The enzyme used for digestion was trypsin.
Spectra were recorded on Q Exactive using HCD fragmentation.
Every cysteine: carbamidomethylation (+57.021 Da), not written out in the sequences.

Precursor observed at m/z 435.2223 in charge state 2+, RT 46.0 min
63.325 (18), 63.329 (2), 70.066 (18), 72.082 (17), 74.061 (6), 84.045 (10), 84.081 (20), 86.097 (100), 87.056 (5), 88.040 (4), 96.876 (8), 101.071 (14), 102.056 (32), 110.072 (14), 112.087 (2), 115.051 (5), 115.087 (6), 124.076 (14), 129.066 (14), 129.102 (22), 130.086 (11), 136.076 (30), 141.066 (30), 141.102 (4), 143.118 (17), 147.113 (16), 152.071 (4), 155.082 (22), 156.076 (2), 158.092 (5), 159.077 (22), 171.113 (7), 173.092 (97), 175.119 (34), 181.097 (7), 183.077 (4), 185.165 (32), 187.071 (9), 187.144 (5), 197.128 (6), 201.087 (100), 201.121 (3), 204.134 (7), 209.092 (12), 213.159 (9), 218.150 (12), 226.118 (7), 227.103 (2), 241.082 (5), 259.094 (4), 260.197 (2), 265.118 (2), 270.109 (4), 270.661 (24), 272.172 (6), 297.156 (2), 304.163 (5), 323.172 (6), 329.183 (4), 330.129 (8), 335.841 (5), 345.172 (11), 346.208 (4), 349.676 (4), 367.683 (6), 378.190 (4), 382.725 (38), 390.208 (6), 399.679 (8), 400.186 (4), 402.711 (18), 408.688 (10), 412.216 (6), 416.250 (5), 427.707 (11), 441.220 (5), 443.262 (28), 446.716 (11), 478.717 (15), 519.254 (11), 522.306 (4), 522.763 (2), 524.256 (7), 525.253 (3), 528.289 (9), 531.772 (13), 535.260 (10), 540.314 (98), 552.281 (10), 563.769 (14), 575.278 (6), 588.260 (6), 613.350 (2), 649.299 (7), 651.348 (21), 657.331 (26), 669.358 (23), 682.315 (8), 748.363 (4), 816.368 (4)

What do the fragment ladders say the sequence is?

Precursor record: m/z 435.2223 | charge 2+ | neutral mass 868.430 Da.

The y series goes from the C-terminus, and its starting value is water plus a proton (19.018):
y1 147.113: +128.095 = K
y2 218.150: +71.037 = A
y3 346.208: +128.058 = Q
y4 443.262: +97.054 = P
y5 540.314: +97.052 = P
y6 669.358: +129.044 = E
Gap from the last y ion to MH+: 200.08 = a gap consistent with A + E

b ions: N-terminus first, starting mass one proton (1.007):
b2 201.087: +200.080 = a gap consistent with A + E
b3 330.129: +129.042 = E

These singly charged ions give only part of the sequence: [200.080 Da]EPPQAK.

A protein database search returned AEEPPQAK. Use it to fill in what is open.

200.080 = AE (calculated 200.080)
Total: 868.429 Da calculated, 868.430 Da from the precursor.

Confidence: almost certain, 99%
Peak annotations:
201.087 b2
540.314 y5
173.092 a2
102.056 Imm-E
443.262 y4
270.661 y5++
669.358 y6
129.102 y1-H2O
651.348 y6-H2O
84.081 Imm-K-NH3
70.066 Imm-P
147.113 y1
101.071 Imm-Q
218.150 y2
130.086 y1-NH3
84.045 Imm-E-H2O
330.129 b3
323.172 internal PPQ
346.208 y3
329.183 y3-NH3
183.077 b2-H2O
201.121 y2-NH3
297.156 internal PQA